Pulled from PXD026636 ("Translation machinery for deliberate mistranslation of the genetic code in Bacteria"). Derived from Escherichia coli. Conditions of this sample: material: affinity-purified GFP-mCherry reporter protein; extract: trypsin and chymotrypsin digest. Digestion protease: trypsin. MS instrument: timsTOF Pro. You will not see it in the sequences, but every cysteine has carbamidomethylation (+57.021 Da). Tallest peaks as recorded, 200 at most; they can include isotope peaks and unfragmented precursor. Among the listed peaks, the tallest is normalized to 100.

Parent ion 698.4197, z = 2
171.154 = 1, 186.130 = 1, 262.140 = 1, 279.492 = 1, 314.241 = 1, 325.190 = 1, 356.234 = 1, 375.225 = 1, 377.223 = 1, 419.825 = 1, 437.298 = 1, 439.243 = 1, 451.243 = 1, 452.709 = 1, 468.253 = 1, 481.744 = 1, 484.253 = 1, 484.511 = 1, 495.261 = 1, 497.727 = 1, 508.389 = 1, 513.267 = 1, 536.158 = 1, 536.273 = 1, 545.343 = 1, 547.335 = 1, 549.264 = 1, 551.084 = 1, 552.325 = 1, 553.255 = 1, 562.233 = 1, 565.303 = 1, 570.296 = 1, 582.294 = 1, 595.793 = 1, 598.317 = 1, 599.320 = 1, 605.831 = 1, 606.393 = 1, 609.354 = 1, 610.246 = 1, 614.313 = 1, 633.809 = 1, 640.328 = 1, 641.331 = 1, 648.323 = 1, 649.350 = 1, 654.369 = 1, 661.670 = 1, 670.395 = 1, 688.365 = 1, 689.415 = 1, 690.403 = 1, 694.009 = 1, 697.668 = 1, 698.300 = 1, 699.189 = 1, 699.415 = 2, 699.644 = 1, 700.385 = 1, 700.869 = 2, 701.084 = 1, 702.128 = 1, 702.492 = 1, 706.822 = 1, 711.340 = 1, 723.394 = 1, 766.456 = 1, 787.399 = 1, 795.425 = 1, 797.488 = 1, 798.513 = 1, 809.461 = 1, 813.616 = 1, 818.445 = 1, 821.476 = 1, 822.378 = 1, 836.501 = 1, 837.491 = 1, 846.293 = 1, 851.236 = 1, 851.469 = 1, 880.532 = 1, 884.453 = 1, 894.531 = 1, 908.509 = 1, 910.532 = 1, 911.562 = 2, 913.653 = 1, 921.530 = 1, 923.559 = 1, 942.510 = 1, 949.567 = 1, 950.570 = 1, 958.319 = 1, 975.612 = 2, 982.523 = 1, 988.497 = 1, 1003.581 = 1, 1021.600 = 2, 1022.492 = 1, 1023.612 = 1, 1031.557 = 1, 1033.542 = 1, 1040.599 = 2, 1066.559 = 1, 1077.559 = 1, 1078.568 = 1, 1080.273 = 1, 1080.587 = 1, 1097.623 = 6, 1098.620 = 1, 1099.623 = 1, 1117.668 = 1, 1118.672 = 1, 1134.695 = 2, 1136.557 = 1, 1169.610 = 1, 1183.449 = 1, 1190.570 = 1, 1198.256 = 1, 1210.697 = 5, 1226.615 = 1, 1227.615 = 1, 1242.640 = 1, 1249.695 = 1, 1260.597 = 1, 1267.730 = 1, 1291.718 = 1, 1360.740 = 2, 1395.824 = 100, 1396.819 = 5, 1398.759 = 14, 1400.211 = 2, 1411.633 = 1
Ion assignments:
* 262.140 = y2 +DK
* 375.225 = y3 +I
* 911.562 = y8
* 1040.599 = y9 +E
* 1097.623 = y10 +G
* 1210.697 = y11 +L
* 356.234 = b4
* 795.425 = b8
* 908.509 = b9 +L
* 1021.600 = b10 +L
* 1134.695 = b11 +I
* 1249.695 = b12 +D
* 894.531 = y8-NH3
* 1080.587 = y10-NH3
* 468.253 = b5-NH3
* 582.294 = b6-NH3
* 1003.581 = b10-H2O
* 1117.668 = b11-NH3
* 880.532 = a9
* 689.415 = parent-H2O++
* 1395.824 = parent
* 1098.620 = y10 isotope
* 1099.623 = y10 2nd isotope
* 1118.672 = b11-NH3 isotope
* 1396.819 = parent isotope
Suggested sequence: GKLGENVPLLIDK, strong, 90%
PTMs: none
Monoisotopic mass: 1394.8133 Da
Matched intensity: 71%
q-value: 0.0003
Protein: Uncharacterized protein YibT (yibT, P0C265)
Measured neutral mass: 1394.825 Da